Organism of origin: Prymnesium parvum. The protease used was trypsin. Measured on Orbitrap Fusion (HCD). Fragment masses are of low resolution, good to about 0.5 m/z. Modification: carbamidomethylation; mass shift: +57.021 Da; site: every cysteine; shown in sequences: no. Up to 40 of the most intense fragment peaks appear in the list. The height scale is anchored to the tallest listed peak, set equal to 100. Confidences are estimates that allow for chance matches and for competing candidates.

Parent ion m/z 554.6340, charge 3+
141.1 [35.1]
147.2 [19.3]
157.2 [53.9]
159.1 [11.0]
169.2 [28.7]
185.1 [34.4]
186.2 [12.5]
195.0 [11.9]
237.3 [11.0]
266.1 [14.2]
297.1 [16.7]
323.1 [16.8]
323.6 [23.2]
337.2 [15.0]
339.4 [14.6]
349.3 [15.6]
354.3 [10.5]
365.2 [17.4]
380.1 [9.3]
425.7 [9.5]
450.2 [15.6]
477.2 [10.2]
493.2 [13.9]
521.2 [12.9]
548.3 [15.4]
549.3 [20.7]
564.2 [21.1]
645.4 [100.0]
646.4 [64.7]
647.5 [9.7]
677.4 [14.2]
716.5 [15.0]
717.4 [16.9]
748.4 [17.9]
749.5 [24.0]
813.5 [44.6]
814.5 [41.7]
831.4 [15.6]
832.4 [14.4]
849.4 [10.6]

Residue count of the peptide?
It has 17 residues.

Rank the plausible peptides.
LAAGHVQATPAPAQTTK (confidence 0.99)

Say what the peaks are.
y(1) +K (147.2); y(3) +TT (349.3); y(4) +Q (477.2); y(5) +A (548.3); y(6) +P (645.4); y(7) +A (716.5); y(8) +P (813.5); y(10)^2+ +AT (493.2); b(2) +LA (185.1); b(5) +AGH (450.2); b(6) +V (549.3); b(7) +Q (677.4); b(7)^2+ (339.4); b(8) +A (748.4); b(9) +T (849.4); b(9)^2+ (425.7); b(16)-H2O^2+ (749.5); a(2) (157.2)

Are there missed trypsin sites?
None present.

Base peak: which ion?
m/z 645.4 is assigned as y(6), that is, the last 6 residues (PAQTTK), charge 1+.

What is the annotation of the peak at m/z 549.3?
The peak at m/z 549.3 is assigned to b(6), which represents the first 6 residues (LAAGHV), charge 1+.

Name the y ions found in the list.
y1, y3, y4, y5, y6, y7, y8 and y10.